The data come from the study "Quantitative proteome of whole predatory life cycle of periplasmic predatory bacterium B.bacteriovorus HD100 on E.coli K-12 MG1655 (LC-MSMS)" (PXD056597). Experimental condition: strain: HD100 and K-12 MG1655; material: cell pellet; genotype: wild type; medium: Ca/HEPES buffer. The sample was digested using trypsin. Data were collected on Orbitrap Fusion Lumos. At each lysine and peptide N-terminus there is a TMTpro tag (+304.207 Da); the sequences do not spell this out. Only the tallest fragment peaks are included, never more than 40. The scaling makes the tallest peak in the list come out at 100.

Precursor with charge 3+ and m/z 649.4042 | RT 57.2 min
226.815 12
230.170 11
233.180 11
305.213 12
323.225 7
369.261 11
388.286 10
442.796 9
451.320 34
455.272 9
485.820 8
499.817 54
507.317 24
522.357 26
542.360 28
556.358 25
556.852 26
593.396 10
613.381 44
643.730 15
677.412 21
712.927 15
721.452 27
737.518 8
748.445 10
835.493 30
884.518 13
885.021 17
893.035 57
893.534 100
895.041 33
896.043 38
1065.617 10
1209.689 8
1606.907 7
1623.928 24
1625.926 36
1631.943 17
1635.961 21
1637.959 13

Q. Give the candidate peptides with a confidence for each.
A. KFNINAGAAK - near certain, 99%

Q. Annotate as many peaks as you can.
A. 499.817 b3++ | 613.381 b5++ | 451.320 y1 | 835.493 y6 | 721.452 y5 | 522.357 y2 | 556.358 b4++ | 677.412 b7++ | 712.927 b8++ | 643.730 p-NH3+++ | 305.213 cleaved tag | 369.261 b1++ | 593.396 y3 | 748.445 b9++ | 442.796 b2++ | 737.518 b1 | 1209.689 y9

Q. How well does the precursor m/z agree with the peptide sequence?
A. The calculated m/z equals 649.4050; accordingly, the error equals -1.2 ppm.

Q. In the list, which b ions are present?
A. b1, b2, b3, b4, b5, b7, b8 and b9.

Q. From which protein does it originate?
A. Zinc protease (Bd3869, Q6MGQ5), residues 446 to 455.

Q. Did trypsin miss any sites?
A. It contains 1, located after K1.